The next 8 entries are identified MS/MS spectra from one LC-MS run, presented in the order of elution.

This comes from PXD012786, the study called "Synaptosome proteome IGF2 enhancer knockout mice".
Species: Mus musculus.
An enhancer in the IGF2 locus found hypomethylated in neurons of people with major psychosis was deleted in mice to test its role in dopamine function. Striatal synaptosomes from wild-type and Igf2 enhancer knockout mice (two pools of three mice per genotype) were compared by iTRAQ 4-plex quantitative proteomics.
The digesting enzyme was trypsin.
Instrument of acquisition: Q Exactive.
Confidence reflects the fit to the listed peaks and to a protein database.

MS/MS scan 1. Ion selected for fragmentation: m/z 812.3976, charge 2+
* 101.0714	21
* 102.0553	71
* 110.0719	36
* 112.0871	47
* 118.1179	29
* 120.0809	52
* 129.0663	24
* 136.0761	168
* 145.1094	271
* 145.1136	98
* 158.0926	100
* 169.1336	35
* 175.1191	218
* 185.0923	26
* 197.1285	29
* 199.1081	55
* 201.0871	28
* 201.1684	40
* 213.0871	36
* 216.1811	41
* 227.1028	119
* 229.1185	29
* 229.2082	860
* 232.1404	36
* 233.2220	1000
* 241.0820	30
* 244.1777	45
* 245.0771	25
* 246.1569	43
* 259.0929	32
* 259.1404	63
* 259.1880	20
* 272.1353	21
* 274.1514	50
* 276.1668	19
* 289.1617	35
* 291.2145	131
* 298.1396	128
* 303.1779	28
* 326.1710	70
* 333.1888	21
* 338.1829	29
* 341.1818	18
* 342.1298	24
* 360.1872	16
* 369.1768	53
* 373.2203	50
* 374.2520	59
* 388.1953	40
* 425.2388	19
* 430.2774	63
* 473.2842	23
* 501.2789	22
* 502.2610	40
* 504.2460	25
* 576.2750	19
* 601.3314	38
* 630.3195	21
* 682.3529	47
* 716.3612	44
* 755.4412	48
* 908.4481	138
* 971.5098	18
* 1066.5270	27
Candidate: (itraq4)-VLEDDPEAAYTTR
Chance of being right: 0.90
Modifications: an iTRAQ 4-plex tag on the N-terminus; Chemical formula: C67[13C]3H110N17[15N]O26; Calculated monoisotopic mass: 1622.7910 Da; Order not shown by the fragments: L2-D4, P6-E7, A8-T11
Fragment ions:
mz,ion
175.1191,y(1) +R
276.1668,y(2) +T
682.3529,y(6)
908.4481,y(8) +PE
244.1777,b(1) +(itraq4)-V
601.3314,b(4) +LED
716.3612,b(5) +D
158.0926,y(1)-NH3
259.1404,y(2)-NH3
360.1872,y(3)-NH3
1066.5270,b(9)-H2O
216.1811,a(1)
102.0553,immonium E
112.0871,immonium R-NH3
136.0761,immonium Y
145.1094,tag ion

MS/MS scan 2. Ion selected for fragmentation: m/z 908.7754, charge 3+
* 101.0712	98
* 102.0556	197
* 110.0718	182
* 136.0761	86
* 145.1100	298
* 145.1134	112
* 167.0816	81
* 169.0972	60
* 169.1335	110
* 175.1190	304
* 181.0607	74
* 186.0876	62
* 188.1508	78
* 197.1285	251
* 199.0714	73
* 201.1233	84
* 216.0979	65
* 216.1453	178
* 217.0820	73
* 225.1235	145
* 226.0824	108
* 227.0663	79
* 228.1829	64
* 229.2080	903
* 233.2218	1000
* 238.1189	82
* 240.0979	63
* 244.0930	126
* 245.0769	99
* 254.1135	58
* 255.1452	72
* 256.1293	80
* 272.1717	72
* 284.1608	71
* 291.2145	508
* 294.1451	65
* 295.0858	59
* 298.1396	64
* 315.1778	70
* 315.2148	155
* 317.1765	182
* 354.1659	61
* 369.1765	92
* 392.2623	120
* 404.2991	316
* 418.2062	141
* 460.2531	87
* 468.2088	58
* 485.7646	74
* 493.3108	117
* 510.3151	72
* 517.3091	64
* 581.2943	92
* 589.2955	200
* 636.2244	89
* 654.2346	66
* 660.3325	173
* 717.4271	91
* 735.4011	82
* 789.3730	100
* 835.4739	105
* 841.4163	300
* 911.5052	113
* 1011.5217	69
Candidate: (itraq4)-AVPVSPSAVEEDEDEDGHTVVATAR
Chance of being right: 0.90
Modifications: an iTRAQ 4-plex tag on the N-terminus; Chemical formula: C111[13C]3H182N31[15N]O45; Calculated monoisotopic mass: 2723.3008 Da; Order not shown by the fragments: P3-D16, G17-H18, T19-V20, V21-A24
Fragment ions:
mz,ion
175.1190,y(1) +R
517.3091,y(5)
717.4271,y(7) +TV
911.5052,y(9) +GH
216.1453,b(1) +(itraq4)-A
315.2148,b(2) +V
835.4739,b(8)-H2O
188.1508,a(1)
102.0556,immonium E
110.0718,immonium H
145.1100,tag ion

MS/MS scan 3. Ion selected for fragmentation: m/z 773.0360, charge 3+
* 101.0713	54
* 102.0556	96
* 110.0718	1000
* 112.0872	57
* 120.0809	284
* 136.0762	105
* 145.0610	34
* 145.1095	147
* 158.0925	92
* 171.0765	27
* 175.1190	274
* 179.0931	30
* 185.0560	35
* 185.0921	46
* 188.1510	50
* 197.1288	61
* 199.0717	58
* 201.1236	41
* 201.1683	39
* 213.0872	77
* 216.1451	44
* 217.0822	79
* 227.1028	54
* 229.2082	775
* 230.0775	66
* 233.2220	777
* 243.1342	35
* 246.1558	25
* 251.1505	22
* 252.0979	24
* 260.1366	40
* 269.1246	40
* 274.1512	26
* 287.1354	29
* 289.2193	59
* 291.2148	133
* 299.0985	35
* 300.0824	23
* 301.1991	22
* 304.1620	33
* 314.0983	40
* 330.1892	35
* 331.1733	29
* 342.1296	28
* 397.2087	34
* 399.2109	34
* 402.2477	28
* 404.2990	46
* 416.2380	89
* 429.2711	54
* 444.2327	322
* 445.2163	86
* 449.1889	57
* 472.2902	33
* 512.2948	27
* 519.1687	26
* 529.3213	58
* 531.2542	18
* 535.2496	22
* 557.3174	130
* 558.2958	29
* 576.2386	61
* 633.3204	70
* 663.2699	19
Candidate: (itraq4)-ANNLHSGDNFQLNDSEIER
Chance of being right: 0.90
Modifications: an iTRAQ 4-plex tag on the N-terminus; Chemical formula: C93[13C]3H149N30[15N]O36; Calculated monoisotopic mass: 2316.0853 Da; Order not shown by the fragments: H5-D14, S15-I17
Fragment ions:
mz,ion
175.1190,y(1) +R
304.1620,y(2) +E
633.3204,y(5) +SEI
216.1451,b(1) +(itraq4)-A
330.1892,b(2) +N
444.2327,b(3) +N
557.3174,b(4) +L
158.0925,y(1)-NH3
287.1354,y(2)-NH3
188.1510,a(1)
416.2380,a(3)
529.3213,a(4)
101.0713,immonium Q
102.0556,immonium E
110.0718,immonium H
112.0872,immonium R-NH3
120.0809,immonium F
145.1095,tag ion

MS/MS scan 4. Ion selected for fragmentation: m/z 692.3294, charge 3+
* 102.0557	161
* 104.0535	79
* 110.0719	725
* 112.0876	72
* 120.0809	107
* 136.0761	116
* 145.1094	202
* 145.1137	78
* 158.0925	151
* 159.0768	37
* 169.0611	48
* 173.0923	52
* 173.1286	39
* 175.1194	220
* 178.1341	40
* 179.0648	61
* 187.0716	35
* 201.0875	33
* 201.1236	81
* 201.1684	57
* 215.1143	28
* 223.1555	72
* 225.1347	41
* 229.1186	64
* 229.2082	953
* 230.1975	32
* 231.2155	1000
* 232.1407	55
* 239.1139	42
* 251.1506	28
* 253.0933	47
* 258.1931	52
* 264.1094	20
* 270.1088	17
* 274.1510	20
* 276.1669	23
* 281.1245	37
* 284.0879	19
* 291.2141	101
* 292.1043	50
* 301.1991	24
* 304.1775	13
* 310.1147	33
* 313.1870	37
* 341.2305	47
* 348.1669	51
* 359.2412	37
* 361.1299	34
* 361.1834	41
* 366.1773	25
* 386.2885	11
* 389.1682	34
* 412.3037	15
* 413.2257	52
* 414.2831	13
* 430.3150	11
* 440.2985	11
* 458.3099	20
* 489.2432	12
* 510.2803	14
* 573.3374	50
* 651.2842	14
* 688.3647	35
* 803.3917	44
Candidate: (itraq4)-LTVDDDVAEGTMVGDHTR
Chance of being right: 0.99
Modifications: an iTRAQ 4-plex tag on the N-terminus; Chemical formula: C82[13C]3H139N24[15N]O33S; Calculated monoisotopic mass: 2073.9759 Da; Order not shown by the fragments: V7-D15
Fragment ions:
mz,ion
175.1194,y(1) +R
276.1669,y(2) +T
413.2257,y(3) +H
258.1931,b(1) +(itraq4)-L
359.2412,b(2) +T
458.3099,b(3) +V
573.3374,b(4) +D
688.3647,b(5) +D
803.3917,b(6) +D
158.0925,y(1)-NH3
341.2305,b(2)-H2O
440.2985,b(3)-H2O
230.1975,a(1)
430.3150,a(3)
310.1147,int. GDH
102.0557,immonium E
104.0535,immonium M
110.0719,immonium H
112.0876,immonium R-NH3
145.1094,tag ion

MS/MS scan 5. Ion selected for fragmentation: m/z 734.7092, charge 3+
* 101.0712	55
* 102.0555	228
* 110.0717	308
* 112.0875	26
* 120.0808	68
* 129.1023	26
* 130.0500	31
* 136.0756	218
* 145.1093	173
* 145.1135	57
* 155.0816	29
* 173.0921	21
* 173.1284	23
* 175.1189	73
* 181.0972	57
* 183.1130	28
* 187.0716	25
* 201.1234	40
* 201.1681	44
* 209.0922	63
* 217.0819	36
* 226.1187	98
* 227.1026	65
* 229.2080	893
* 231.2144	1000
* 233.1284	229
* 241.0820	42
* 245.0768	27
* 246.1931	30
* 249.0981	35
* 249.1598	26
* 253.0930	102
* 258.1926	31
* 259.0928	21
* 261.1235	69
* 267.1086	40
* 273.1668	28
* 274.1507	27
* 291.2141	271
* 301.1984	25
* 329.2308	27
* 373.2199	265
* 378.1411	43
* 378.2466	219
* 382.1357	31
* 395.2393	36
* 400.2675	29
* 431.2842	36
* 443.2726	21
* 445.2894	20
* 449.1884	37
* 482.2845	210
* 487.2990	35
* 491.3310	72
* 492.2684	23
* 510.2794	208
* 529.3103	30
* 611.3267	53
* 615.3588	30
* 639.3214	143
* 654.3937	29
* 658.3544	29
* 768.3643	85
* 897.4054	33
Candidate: (itraq4)-LDHEEEPQLSEPYLSK(itraq4)
Chance of being right: 0.99
Modifications: an iTRAQ 4-plex tag on the N-terminus and an iTRAQ 4-plex tag on K16; Chemical formula: C92[13C]6H152N22[15N]2O33; Calculated monoisotopic mass: 2201.1096 Da; Order not shown by the fragments: P7-P12
Fragment ions:
mz,ion
291.2141,y(1) +K(itraq4)
378.2466,y(2) +S
491.3310,y(3) +L
654.3937,y(4) +Y
258.1926,b(1) +(itraq4)-L
373.2199,b(2) +D
510.2794,b(3) +H
639.3214,b(4) +E
768.3643,b(5) +E
897.4054,b(6) +E
492.2684,b(3)-H2O
482.2845,a(3)
611.3267,a(4)
382.1357,int. DHE
101.0712,immonium Q
102.0555,immonium E
110.0717,immonium H
136.0756,immonium Y
145.1093,tag ion

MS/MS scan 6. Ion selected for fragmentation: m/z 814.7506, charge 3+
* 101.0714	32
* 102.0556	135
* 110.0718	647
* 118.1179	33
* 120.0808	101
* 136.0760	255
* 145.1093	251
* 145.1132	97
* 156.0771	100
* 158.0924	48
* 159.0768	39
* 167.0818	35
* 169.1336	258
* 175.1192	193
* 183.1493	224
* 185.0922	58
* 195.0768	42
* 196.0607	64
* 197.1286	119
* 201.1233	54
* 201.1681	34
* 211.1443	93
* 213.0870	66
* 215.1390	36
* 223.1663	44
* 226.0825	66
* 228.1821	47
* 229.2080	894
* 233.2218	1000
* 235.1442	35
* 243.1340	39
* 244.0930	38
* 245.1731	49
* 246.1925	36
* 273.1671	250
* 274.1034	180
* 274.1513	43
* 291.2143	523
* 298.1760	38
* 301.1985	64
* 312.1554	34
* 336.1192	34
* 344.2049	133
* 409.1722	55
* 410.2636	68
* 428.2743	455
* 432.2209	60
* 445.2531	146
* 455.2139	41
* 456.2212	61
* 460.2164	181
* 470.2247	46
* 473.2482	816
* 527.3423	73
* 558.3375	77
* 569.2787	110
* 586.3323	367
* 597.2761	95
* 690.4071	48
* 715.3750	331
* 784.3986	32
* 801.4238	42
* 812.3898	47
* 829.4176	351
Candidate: (itraq4)-QAEIENPLEDPVTGDYVHK(itraq4)
Chance of being right: 0.99
Modifications: an iTRAQ 4-plex tag on the N-terminus and an iTRAQ 4-plex tag on K19; Chemical formula: C102[13C]6H168N26[15N]2O36; Calculated monoisotopic mass: 2441.2318 Da; Order not shown by the fragments: P7-D15
Fragment ions:
mz,ion
291.2143,y(1) +K(itraq4)
428.2743,y(2) +H
527.3423,y(3) +V
690.4071,y(4) +Y
273.1671,b(1) +(itraq4)-Q
344.2049,b(2) +A
473.2482,b(3) +E
586.3323,b(4) +I
715.3750,b(5) +E
829.4176,b(6) +N
410.2636,y(2)-H2O
456.2212,b(3)-NH3
812.3898,b(6)-NH3
245.1731,a(1)
445.2531,a(3)
558.3375,a(4)
801.4238,a(6)
159.0768,int. TG
169.1336,int. PV-CO
183.1493,int. PL-CO
185.0922,int. DP-CO
197.1286,int. PV
201.1233,int. VT
211.1443,int. PL
213.0870,int. DP
215.1390,int. EI-CO
226.0825,int. EN-H2O
243.1340,int. EI
244.0930,int. EN
274.1034,int. TGD
298.1760,int. PVT
312.1554,int. DPV
336.1192,int. GDY
455.2139,int. PLED
470.2247,int. PVTGD
101.0714,immonium Q
102.0556,immonium E
110.0718,immonium H
136.0760,immonium Y
145.1093,tag ion

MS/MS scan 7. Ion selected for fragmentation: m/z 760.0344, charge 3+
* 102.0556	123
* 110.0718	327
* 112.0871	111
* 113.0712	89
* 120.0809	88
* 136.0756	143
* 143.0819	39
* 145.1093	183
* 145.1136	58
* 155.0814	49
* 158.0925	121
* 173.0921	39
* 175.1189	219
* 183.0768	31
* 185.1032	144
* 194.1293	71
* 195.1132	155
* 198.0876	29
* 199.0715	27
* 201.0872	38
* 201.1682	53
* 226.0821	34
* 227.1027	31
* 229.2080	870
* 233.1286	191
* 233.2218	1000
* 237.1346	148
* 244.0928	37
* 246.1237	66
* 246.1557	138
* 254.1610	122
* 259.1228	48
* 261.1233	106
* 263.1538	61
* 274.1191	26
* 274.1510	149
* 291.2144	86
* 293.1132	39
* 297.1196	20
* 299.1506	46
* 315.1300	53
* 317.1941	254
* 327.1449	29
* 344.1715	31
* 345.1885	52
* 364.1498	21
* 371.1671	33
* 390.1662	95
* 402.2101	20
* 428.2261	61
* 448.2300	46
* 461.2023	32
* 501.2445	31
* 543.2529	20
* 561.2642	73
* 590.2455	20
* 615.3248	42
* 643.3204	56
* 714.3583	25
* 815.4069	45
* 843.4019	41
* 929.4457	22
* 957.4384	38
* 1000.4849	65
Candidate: (itraq4)-EATDPRPYEAENAIESWR
Chance of being right: 0.90
Modifications: an iTRAQ 4-plex tag on the N-terminus; Chemical formula: C96[13C]3H148N27[15N]O34; Calculated monoisotopic mass: 2277.0784 Da; Order not shown by the fragments: T3-D4, P5-E15, S16-W17
Fragment ions:
mz,ion
175.1189,y(1) +R
448.2300,y(3) +SW
274.1510,b(1) +(itraq4)-E
345.1885,b(2) +A
561.2642,b(4) +TD
158.0925,y(1)-NH3
344.1715,y(2)-NH3
428.2261,b(3)-H2O
543.2529,b(4)-H2O
246.1557,a(1)
317.1941,a(2)
102.0556,immonium E
112.0871,immonium R-NH3
136.0756,immonium Y
145.1093,tag ion

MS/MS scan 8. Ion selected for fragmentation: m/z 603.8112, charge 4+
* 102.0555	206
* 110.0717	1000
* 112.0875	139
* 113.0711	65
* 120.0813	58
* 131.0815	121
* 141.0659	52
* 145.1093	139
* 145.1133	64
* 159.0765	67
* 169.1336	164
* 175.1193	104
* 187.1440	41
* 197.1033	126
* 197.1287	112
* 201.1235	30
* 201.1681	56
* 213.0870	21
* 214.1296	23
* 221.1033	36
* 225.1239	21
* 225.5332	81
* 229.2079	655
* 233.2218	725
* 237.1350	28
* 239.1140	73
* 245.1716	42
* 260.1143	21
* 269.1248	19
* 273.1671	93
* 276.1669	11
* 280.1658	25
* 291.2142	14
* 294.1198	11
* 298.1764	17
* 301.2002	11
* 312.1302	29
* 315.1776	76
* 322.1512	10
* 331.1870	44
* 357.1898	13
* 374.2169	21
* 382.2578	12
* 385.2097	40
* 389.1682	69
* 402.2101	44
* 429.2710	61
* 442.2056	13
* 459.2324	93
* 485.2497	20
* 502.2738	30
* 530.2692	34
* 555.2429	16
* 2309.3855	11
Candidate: (itraq4)-QEGAETLELSADGRPVTTHTR
Chance of being right: 0.90
Modifications: an iTRAQ 4-plex tag on the N-terminus; Chemical formula: C97[13C]3H166N31[15N]O37; Calculated monoisotopic mass: 2411.2163 Da; Order not shown by the fragments: E5-H19
Fragment ions:
mz,ion
175.1193,y(1) +R
276.1669,y(2) +T
273.1671,b(1) +(itraq4)-Q
402.2101,b(2) +E
459.2324,b(3) +G
530.2692,b(4) +A
442.2056,b(3)-NH3
245.1716,a(1)
374.2169,a(2)
502.2738,a(4)
280.1658,int. PVT-H2O
298.1764,int. PVT
102.0555,immonium E
110.0717,immonium H
112.0875,immonium R-NH3
145.1093,tag ion